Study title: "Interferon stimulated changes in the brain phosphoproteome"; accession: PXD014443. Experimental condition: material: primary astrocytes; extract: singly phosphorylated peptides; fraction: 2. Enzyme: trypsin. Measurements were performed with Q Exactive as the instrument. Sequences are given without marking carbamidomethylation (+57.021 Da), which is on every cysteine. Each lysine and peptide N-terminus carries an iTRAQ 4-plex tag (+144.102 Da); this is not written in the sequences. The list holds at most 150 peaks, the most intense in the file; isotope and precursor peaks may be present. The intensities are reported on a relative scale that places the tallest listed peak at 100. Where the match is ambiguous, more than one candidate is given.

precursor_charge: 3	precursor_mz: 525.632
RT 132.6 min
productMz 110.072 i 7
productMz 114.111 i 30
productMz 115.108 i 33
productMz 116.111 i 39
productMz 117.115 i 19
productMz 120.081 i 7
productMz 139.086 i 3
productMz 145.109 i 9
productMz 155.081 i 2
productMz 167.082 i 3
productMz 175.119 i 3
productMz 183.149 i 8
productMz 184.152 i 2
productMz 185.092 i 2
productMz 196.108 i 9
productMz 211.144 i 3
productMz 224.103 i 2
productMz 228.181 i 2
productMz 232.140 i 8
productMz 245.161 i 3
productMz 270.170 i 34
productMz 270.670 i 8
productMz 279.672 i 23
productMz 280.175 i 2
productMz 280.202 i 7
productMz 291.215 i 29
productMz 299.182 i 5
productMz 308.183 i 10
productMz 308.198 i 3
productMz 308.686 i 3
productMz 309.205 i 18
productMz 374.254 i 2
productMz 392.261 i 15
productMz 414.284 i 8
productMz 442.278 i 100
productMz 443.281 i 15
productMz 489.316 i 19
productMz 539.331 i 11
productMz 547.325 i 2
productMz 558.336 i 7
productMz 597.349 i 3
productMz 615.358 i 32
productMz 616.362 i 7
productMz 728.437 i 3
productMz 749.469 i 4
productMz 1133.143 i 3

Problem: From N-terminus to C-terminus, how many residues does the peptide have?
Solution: The peptide is 12 residues long.

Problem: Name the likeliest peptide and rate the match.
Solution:
1. SPLPPILGS[+79.9663]PTK | 99%

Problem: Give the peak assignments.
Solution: 114.111 tag reporter, 115.108 tag reporter, 116.111 tag reporter, 117.115 tag reporter, 145.109 whole tag, 183.149 internal PL-CO, 184.152 internal PL-CO iso1, 211.144 internal PL, 232.140 b1, 245.161 y3²⁺, 279.672 y4-H3PO4²⁺, 280.175 y4-H3PO4²⁺ iso1, 291.215 y1, 308.183 y5-H3PO4²⁺, 308.198 internal PLP, 308.686 y5-H3PO4²⁺ iso1, 374.254 y2-H2O, 392.261 y2, 414.284 a3, 442.278 b3, 443.281 b3 iso1, 489.316 y3, 539.331 b4, 558.336 y4-H3PO4, 615.358 y5-H3PO4, 616.362 y5-H3PO4 iso1, 728.437 y6-H3PO4, 749.469 b6

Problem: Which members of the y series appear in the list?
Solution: y1, y2 and y3.